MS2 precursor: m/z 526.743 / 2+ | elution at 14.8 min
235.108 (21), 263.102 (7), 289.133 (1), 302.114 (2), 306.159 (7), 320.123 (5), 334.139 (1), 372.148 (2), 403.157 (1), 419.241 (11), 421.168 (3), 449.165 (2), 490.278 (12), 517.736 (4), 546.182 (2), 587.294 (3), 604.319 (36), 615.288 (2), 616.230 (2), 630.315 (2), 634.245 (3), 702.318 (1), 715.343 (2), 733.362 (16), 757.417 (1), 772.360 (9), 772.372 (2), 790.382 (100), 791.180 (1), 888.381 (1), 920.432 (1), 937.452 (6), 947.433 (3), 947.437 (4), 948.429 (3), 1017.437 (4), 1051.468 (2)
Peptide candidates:
#1 DFGENAIMR (firm)
Modified residues: none
Formula: C44H69N13O15S
Bond coverage: 7 of 8
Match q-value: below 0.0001
Order taken from the database: M8-R9
Peak assignments: 235.11 a2+, 263.10 b2+, 289.13 y2-NH3+, 302.11 b3-H2O+, 306.16 y2+, 320.12 b3+, 334.14 int. FGE, 372.15 int. GENA, 419.24 y3+, 421.17 a4+, 449.17 b4+, 490.28 y4+, 517.74 parent-H2O++, 546.18 b5-NH3+, 587.29 y5-NH3+, 604.32 y5+, 616.23 b6-H2O+, 634.25 b6+, 733.36 y6+, 772.37 y7-H2O+, 790.38 y7+, 920.43 y8-NH3+, 937.45 y8+

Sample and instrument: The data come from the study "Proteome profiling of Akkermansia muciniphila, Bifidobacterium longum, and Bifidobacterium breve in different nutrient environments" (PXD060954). The sample was taken from Akkermansia muciniphila ATCC BAA-835. Protease: trypsin. Spectra were acquired on timsTOF Pro.